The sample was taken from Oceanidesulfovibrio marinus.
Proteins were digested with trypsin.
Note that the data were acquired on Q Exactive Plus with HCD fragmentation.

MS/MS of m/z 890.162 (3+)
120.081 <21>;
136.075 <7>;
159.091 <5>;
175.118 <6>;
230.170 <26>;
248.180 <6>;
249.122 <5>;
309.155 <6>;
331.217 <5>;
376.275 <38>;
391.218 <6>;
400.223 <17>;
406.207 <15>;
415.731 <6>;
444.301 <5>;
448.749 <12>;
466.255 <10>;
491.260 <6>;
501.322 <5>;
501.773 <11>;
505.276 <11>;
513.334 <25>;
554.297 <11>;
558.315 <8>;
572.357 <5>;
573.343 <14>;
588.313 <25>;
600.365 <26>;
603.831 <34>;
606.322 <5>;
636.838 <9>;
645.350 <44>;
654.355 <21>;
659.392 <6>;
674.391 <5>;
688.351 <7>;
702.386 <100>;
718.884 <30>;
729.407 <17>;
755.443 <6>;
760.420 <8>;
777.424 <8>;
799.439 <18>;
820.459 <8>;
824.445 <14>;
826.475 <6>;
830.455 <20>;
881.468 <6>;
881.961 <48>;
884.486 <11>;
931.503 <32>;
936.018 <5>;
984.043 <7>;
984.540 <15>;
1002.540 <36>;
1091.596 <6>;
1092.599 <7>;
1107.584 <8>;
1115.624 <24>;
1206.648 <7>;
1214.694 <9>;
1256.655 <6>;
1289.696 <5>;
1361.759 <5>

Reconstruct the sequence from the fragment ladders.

The precursor appears at m/z 890.162 with charge 3+; its neutral mass is 2667.464 Da.

y series, C-terminal residue first, counted from water plus a proton (19.018):
y1 376.275: +357.257 = K(+229.16)
y2 513.334: +137.059 = H
y3 600.365: +87.031 = S
y4 729.407: +129.042 = E
y5 830.455: +101.048 = T
y6 931.503: +101.048 = T
y7 1002.540: +71.037 = A
y8 1115.624: +113.084 = L/I
y9 1214.694: +99.070 = V
y10 1361.759: +147.065 = F
Gap between the last y ion and the whole peptide (MH+): 1306.71 = residues left unassigned

b ladder from the N-terminus, baseline proton = 1.007:
b1 331.217: +330.210 = T with the terminal +229.16
b2 444.301: +113.084 = L/I
b3 573.343: +129.042 = E
b4 702.386: +129.043 = E
b5 799.439: +97.053 = P
b? 1107.584: +308.145 = residues left unassigned
b? 1206.648: +99.064 = V

Joining the ladders at b 1206.648 and y 1361.759: 101.07 = T

Together the steps give (tmt)-TLEEP[gap 308.145]VTFVLATTESHK(tmt), with each open stretch written as its mass. L stands for leucine or isoleucine, which have the same mass.

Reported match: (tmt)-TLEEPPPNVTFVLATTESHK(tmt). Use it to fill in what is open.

The gap of 308.145 is PPN, calculated 308.148.
The whole peptide comes to 2667.453 Da, against 2667.464 measured.

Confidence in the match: firm
Fragment ions:
| m/z | ion |
|---|---|
| 120.08 | imm F |
| 230.17 | cleaved tag |
| 249.12 | int(TF) |
| 309.16 | int(PPN) |
| 331.22 | b1 |
| 376.28 | y1 |
| 406.21 | int(PPPN) |
| 415.73 | y5 2+ |
| 444.30 | b2 |
| 466.26 | y6 2+ |
| 501.77 | y7 2+ |
| 505.28 | int(PPPNV) |
| 513.33 | y2 |
| 558.32 | y8 2+ |
| 573.34 | b3 |
| 600.37 | y3 |
| 606.32 | int(PPPNVT) |
| 674.39 | a4 |
| 702.39 | b4 |
| 729.41 | y4 |
| 799.44 | b5 |
| 830.46 | y5 |
| 884.49 | parent-NH3 3+ |
| 931.50 | y6 |
| 984.04 | y16 2+ |
| 984.54 | y16 2+ isotope |
| 1002.54 | y7 |
| 1107.58 | b8 |
| 1115.62 | y8 |
| 1206.65 | b9 |
| 1214.69 | y9 |
| 1289.70 | b10-H2O |
| 1361.76 | y10 |